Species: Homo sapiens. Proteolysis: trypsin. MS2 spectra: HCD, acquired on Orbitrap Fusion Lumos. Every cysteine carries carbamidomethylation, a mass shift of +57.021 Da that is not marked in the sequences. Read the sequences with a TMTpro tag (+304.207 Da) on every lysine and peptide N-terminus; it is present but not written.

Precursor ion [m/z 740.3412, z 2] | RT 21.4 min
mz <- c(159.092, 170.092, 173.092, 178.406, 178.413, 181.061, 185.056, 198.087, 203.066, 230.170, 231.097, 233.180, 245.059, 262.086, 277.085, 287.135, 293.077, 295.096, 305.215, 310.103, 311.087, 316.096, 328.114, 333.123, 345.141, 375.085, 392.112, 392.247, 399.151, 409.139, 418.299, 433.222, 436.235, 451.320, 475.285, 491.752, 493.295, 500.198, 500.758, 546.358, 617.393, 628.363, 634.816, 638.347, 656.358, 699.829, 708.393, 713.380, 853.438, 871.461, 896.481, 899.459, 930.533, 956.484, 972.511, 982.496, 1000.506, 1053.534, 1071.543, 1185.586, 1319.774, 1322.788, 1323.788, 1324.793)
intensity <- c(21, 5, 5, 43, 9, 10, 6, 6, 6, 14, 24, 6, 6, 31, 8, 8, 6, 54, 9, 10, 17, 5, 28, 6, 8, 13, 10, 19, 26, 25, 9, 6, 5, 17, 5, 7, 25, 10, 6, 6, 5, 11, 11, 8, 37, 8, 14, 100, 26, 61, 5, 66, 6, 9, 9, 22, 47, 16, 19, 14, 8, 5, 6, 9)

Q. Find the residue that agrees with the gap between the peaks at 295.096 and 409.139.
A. Measured gap 114.043 versus residue mass 114.043: a match to asparagine (N).

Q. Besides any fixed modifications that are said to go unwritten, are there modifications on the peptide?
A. Affirmative: oxidation on M9.

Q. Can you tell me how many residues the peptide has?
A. 10 amino acid residues.

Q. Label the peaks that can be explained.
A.
* 295.096 = y(2) +M[Oxidation]E
* 409.139 = y(3) +N
* 392.247 = b(1) +S
* 493.295 = b(2) +T
* 656.358 = b(3) +Y
* 713.380 = b(4) +G
* 899.459 = b(5) +W
* 1000.506 = b(6) +T
* 1071.543 = b(7) +A
* 1185.586 = b(8) +N
* 231.097 = y(2)-64
* 277.085 = y(2)-18
* 345.141 = y(3)-64
* 392.112 = y(3)-17
* 475.285 = b(2)-18
* 638.347 = b(3)-18
* 982.496 = b(6)-18
* 1053.534 = b(7)-18
* 628.363 = a(3)
* 871.461 = a(5)
* 972.511 = a(6)
* 173.092 = TA internal
* 262.086 = NM[Oxidation] internal
* 287.135 = TAN internal
* 333.123 = ANM[Oxidation] internal
* 159.092 = immonium W
* 305.215 = tag ion

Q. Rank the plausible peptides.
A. STYGWTANM[Oxidation]E
Assignment confidence: near certain